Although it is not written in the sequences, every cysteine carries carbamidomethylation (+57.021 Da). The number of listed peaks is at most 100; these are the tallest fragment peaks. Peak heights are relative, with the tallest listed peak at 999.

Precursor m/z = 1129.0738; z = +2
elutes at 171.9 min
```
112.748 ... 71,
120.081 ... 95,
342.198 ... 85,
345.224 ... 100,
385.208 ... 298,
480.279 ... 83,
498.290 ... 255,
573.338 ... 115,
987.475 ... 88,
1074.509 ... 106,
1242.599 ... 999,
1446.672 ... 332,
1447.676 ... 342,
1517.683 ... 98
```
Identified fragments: 345.224 (y3 +AVR) | 573.338 (y5 +LD) | 987.475 (y9) | 1074.509 (y10 +S) | 1242.599 (y12 +PA) | 1446.672 (y14 +GF) | 385.208 (b4) | 498.290 (b5 +I) | 480.279 (b5-H2O) | 120.081 (immonium F) | 1447.676 (y14 M+1)
Match: LGVDIIEAGFPASSPDDLDAVR
Match confidence: probable, 90%
PTMs: none
Theoretical neutral mass: 2256.1274 Da
Error: +2.5 ppm
Share of listed intensity explained: 92%
Backbone bonds with an ion: 8 of 21
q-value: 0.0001
Observed mass: 2256.133 Da
Residues whose order the peaks leave open: L1-D4, I6-A8, G9-F10, P11-A12, S14-D17, L18-D19, A20-R22

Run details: The digest was prepared with trypsin. Spectrometer: Q Exactive.